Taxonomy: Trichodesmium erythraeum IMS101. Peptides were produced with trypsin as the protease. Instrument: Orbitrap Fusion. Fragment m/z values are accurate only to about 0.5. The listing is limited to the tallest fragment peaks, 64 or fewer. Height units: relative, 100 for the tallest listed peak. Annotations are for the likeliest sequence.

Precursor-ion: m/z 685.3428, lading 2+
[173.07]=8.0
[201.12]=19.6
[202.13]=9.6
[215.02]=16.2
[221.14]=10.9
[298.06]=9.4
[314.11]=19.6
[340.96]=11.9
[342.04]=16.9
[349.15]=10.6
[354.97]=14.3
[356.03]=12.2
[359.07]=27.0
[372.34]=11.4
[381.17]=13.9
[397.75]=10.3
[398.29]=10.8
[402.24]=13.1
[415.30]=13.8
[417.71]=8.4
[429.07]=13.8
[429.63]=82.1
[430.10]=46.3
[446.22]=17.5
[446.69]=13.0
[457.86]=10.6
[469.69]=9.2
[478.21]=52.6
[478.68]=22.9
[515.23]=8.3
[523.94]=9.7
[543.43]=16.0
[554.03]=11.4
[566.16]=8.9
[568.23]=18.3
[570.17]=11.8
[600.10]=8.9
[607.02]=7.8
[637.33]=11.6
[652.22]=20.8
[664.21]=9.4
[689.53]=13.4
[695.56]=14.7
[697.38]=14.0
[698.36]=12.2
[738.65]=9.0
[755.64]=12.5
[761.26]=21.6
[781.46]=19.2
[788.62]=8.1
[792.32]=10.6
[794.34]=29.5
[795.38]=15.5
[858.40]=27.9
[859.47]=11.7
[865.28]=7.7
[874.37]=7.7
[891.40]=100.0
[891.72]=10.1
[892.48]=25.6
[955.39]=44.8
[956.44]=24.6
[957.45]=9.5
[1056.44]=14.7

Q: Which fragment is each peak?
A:
402.24  y3 +INR
664.21  y5 +M(+15.99)D
761.26  y6 +P
381.17  y6^2
858.40  y7 +P
429.63  y7^2
955.39  y8 +P
478.21  y8^2
1056.44  y9 +T
215.02  b2 +VD
314.11  b3 +V
415.30  b4 +T
859.47  y7 13C
956.44  y8 13C

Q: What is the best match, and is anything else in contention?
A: VDVTPPPM(+15.99)DINR
Reliability: 0.99

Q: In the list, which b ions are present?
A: b2, b3 and b4.